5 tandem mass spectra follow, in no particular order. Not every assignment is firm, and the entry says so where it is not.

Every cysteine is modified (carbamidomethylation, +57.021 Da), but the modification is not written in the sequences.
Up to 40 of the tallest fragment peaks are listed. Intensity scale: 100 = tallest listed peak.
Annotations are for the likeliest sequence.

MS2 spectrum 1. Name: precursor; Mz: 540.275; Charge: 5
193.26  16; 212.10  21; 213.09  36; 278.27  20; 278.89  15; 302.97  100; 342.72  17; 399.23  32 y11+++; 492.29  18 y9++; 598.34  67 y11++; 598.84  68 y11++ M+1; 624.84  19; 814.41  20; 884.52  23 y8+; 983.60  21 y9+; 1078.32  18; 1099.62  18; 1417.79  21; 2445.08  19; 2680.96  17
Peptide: MPDMHFKAPNISMPDVDLNLKGPK isolated at M+2
ID confidence: 60%

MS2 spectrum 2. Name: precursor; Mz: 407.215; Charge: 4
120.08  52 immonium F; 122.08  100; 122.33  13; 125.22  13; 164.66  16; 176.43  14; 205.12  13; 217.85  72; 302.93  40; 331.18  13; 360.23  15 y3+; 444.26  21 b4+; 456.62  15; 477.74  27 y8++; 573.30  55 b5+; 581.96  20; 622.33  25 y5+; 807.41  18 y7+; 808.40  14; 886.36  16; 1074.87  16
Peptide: SRSIEVFGQFN[Deamidated]GKR
ID confidence: 85%
Intensity explained: 36%

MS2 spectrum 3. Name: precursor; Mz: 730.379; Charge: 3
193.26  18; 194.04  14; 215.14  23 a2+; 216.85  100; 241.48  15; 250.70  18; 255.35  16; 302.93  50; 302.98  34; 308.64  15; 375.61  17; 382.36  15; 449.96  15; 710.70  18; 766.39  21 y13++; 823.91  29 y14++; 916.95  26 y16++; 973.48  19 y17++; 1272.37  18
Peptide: EILSVDCSTNNPSQAKLRR isolated at M+1
ID confidence: 60%

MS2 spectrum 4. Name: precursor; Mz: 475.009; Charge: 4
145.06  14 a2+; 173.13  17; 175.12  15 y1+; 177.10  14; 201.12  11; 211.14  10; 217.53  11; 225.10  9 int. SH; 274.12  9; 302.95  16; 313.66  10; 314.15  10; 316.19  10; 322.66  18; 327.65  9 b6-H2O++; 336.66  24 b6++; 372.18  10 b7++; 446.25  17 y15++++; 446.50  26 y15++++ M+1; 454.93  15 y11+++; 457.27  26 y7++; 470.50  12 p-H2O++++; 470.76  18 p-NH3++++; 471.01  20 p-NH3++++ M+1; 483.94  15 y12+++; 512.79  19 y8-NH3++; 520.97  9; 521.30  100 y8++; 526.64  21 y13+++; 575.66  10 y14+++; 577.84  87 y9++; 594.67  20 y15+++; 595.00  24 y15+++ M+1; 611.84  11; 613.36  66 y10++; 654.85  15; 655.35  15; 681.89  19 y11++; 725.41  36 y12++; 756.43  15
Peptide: N[Deamidated]GFKSHALQLNNRQIR
ID confidence: 95%
Intensity explained: 76%

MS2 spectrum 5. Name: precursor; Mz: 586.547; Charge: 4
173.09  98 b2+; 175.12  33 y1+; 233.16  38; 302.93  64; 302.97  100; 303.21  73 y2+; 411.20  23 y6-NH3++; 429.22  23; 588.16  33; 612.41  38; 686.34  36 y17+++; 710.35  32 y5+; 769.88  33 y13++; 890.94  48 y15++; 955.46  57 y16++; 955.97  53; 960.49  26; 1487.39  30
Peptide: TALFEEISRSGELAQEYDKR isolated at M+1
ID confidence: 90%
Intensity explained: 52%

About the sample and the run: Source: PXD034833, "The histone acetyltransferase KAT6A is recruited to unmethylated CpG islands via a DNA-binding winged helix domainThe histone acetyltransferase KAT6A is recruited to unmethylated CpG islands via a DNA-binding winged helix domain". The analysed material came from Homo sapiens. Affinity purification–mass spectrometry to identify interaction partners of the histone acetyltransferase KAT6A. FLAG-HA-tagged wild-type KAT6A, a winged helix WH1 KQ-AA DNA-binding mutant and a FLAG-HA-GFP control were stably expressed in HEK293 cells and immunoprecipitated, in biological triplicates. The protease used was trypsin. Peptides were fragmented with HCD and the spectra were recorded on Q Exactive HF.